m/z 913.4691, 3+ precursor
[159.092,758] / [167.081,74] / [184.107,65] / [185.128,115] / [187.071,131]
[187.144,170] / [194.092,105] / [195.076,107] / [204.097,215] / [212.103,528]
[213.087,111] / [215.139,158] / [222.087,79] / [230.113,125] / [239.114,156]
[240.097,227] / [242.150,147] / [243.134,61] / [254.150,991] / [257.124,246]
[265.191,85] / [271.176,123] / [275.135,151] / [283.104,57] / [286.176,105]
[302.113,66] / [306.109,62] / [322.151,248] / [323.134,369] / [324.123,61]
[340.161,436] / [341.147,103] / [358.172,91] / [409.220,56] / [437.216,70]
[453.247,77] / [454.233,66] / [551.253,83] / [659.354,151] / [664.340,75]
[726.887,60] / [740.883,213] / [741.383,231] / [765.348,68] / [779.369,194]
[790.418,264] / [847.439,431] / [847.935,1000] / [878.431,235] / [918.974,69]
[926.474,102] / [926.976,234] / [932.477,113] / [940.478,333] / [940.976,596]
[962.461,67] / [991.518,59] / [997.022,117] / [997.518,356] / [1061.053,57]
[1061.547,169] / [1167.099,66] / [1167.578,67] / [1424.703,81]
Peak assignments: b14^2 (847.935); immonium W (159.092); b15^2 (940.976); b16^2 (997.518); b12^2 (741.383); y2 (204.097); b17^2 (1061.547); y3 (275.135); b6 (659.354); y2-NH3 (187.071); b19-NH3^2 (1167.578); b19-H2O^2 (1167.099)
Leading candidate: NKPGVYTK[Carbamidomethyl]VC[Carbamidomethyl]NYVNWIQQTIAAN
Probability correct: 20%
Lower-ranked matches: NK[Carbamidomethyl]PGVYTKVC[Carbamidomethyl]NYVNWIQQTIAAN - 5%
These differ only in where the modification sits.
Precursor neutral mass: 2737.385 Da

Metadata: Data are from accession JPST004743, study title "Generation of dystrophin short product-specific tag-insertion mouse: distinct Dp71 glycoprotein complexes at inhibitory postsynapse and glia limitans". Sample source (organism): Mus musculus. enzyme=trypsin. MS/MS on Q Exactive, fragmentation by HCD.